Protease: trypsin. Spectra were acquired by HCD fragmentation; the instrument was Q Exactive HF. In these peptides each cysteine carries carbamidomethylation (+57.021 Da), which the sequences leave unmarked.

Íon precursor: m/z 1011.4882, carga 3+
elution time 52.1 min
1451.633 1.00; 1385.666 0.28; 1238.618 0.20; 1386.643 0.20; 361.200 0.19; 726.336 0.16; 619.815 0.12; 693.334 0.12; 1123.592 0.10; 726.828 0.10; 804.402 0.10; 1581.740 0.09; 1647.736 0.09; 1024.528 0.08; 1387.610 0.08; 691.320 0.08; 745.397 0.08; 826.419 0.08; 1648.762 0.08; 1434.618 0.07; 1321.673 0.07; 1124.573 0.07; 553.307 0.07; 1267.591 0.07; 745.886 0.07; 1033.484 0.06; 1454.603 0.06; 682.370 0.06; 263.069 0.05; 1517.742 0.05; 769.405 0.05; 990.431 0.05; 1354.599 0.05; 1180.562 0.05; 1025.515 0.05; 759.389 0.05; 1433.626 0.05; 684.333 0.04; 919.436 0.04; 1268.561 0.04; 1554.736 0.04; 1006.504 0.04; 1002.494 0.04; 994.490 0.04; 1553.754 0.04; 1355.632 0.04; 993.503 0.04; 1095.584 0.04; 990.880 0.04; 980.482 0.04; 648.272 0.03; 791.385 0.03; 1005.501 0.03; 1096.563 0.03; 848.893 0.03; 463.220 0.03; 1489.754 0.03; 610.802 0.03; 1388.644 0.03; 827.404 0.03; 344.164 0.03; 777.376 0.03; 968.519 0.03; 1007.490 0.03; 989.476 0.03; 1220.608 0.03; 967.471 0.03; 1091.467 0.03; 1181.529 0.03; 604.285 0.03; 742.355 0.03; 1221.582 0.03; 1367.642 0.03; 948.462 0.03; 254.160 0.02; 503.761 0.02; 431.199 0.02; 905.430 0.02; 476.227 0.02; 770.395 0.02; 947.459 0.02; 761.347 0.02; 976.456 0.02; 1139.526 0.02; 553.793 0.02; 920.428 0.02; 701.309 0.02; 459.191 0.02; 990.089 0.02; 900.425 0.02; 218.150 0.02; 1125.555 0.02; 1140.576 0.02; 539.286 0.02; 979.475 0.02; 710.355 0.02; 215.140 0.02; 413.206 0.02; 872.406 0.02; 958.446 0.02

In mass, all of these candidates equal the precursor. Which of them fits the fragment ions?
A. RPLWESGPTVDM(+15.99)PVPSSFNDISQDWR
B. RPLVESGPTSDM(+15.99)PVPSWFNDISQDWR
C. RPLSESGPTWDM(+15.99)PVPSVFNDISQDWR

A fits best. b and y ions matched: 22 for A, 10 for B and 9 for C.

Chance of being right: 99%
Peak annotations: 1385.666 (b12), 1238.618 (b11), 361.200 (y2), 726.336 (y12(2+)), 619.815 (b11(2+)), 693.334 (b12(2+)), 1123.592 (b10), 804.402 (y6), 1024.528 (b9), 691.320 (y5), 826.419 (b7), 1434.618 (y12-NH3), 1267.591 (y10), 1033.484 (y8), 682.370 (b5), 263.069 (DM(+15.99) internal), 769.405 (b6), 1354.599 (y11), 1180.562 (y9), 1433.626 (y12-H2O), 684.333 (b12-H2O(2+)), 919.436 (y7), 1006.504 (b9-H2O), 791.385 (b14(2+)), 610.802 (b11-H2O(2+)), 344.164 (M(+15.99)PV internal), 1007.490 (b9-NH3), 1220.608 (b11-H2O), 604.285 (y4), 1221.582 (b11-NH3), 1367.642 (b12-H2O), 254.160 (b2), 503.761 (b9-H2O(2+)), 476.227 (y3), 553.793 (b10-NH3(2+)), 459.191 (VDM(+15.99)P internal), 413.206 (PTVD internal)